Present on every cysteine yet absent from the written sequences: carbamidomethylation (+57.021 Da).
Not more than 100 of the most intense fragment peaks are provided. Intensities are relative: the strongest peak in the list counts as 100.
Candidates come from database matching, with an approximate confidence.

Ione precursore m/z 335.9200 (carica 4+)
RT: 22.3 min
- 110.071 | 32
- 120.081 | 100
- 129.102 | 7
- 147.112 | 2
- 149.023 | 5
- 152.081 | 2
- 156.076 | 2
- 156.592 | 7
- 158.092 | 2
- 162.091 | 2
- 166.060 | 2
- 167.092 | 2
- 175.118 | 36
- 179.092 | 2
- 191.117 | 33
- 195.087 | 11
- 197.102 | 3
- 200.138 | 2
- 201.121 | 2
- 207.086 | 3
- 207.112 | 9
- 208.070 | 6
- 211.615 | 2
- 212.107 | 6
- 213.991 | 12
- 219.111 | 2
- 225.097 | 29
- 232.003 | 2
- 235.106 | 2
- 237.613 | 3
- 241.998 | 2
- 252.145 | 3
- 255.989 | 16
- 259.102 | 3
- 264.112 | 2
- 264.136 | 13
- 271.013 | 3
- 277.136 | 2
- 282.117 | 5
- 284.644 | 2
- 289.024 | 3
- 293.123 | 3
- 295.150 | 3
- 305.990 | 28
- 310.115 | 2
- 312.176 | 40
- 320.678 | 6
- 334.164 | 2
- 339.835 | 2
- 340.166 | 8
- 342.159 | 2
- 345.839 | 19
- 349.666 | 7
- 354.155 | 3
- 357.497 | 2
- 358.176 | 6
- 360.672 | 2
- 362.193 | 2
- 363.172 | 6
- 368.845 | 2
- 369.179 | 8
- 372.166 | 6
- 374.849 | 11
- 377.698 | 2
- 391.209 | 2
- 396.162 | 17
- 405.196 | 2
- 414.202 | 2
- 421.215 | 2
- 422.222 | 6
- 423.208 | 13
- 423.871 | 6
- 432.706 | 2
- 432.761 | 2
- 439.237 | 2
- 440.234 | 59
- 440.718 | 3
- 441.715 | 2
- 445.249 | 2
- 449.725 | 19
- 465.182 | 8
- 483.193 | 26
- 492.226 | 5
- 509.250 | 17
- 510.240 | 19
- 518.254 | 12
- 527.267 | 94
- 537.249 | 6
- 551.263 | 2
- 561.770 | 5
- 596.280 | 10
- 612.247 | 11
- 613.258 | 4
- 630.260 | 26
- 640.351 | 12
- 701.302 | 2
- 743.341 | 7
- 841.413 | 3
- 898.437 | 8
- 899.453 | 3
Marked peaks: 175.118 = y1 | 312.176 = y2 | 156.592 = y2 2+ | 440.234 = y3 | 527.267 = y4 | 264.136 = y4 2+ | 640.351 = y5 | 320.678 = y5 2+ | 377.698 = y6 2+ | 841.413 = y7 | 421.215 = y7 2+ | 898.437 = y8 | 449.725 = y8 2+ | 518.254 = y9 2+ | 345.839 = y9 3+ | 561.770 = y10 2+ | 374.849 = y10 3+ | 423.871 = y11 3+ | 219.111 = b2 | 701.302 = b7 | 158.092 = y1-NH3 | 295.150 = y2-NH3 | 422.222 = y3-H2O | 423.208 = y3-NH3 | 212.107 = y3-NH3 2+ | 509.250 = y4-H2O | 510.240 = y4-NH3 | 440.718 = y8-H2O 2+ | 191.117 = a2 | 167.092 = int(HG-CO) | 195.087 = int(HG) | 197.102 = int(SH-CO) | 201.121 = int(LS) | 207.086 = int(SH-H2O) | 207.112 = int(FS-CO) | 225.097 = int(SH) | 235.106 = int(FS) | 259.102 = int(GSN) | 282.117 = int(SHG) | 354.155 = int(FSH-H2O) | 372.166 = int(FSH) | 396.162 = int(HGSN) | 110.071 = immonium H | 120.081 = immonium F
Possible sequences:
- AFSHGSNLSQHR (confidence 90%)
Mods: none | Mass error: +9.5 ppm | Matched intensity: 70% | Bonds covered: 11 of 11

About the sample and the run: The origin of the sample is Homo sapiens. The proteins underwent trypsin digestion. The experiment used HCD for fragmentation.